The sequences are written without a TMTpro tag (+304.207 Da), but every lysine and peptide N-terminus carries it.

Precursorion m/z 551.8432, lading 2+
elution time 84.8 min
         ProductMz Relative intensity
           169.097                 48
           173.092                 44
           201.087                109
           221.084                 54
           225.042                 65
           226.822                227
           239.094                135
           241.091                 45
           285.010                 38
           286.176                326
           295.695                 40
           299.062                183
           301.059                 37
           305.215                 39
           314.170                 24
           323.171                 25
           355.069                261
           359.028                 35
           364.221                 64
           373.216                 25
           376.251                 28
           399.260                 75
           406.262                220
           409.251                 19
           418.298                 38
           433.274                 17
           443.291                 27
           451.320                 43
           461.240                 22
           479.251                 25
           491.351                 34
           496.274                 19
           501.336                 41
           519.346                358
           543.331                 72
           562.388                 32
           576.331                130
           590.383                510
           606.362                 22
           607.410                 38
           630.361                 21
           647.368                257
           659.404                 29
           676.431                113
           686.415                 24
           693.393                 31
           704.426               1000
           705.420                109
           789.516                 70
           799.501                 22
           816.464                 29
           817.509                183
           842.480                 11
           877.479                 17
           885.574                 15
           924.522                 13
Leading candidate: TIANLLT[-18.0106]A, fairly confident, 85% or another sequence or form, doubtful, 15%
Mods: dehydration on T7
Molecular formula: C44[13C]7H88N10[15N]2O14
Monoisotopic mass: 1101.6718 Da
Precursor error: -0.0 ppm
Explained intensity: 57%
Order taken from the database: T7-A8
Peaks accounted for: y2 +T[-18.0106]A 173.092 | y3 +L 286.176 | y4 +L 399.260 | b1 +T 406.262 | b2 +I 519.346 | b3 +A 590.383 | b4 +N 704.426 | b5 +L 817.509 | y5-17 496.274 | b2-18 501.336 | b4-18 686.415 | b5-18 799.501 | a2 491.351 | a3 562.388 | a4 676.431 | a5 789.516 | prec-17^2+ 543.331 | whole tag 305.215

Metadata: Peptides were generated by digestion with trypsin. Mass spectrometer used: Orbitrap Fusion Lumos.